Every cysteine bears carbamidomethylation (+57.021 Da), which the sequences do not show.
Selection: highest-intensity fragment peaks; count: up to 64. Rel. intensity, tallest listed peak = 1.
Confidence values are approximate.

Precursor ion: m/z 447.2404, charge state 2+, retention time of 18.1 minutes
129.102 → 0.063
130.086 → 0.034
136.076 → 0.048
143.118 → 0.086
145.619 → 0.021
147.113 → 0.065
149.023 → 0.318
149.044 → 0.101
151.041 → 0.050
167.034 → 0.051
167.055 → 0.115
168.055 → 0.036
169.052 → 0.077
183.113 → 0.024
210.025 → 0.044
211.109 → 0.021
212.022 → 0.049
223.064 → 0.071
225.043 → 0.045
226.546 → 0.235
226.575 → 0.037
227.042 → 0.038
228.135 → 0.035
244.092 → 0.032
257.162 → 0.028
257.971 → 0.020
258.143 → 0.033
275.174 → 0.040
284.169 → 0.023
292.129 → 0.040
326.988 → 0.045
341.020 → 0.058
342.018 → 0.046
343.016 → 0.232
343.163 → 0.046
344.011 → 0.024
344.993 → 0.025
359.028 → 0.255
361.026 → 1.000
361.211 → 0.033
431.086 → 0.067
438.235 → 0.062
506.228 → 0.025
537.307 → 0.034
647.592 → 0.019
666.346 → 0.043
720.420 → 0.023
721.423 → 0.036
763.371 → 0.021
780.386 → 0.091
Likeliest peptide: INEVYQK 90%
Modifications: none | Formula: C40H64N10O13 | Precursor error: +0.9 ppm | Bonds covered: 6 of 6 | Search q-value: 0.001 | Protein's organism: Fervidobacterium gondwanense | Stretches of unproven order: none
Ion assignments:
* 147.113 = y1
* 275.174 = y2
* 438.235 = y3
* 537.307 = y4
* 666.346 = y5
* 780.386 = y6
* 228.135 = b2
* 129.102 = y1-H2O
* 130.086 = y1-NH3
* 257.162 = y2-H2O
* 258.143 = y2-NH3
* 211.109 = b2-NH3
* 136.076 = immonium Y

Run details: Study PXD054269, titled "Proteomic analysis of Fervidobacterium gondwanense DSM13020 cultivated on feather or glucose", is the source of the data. Sample species: Fervidobacterium gondwanense DSM 13020. Experimental condition: strain: DSM 13020; genome: CP126501. For digestion, trypsin was used. Instrument used: Orbitrap Exploris 480.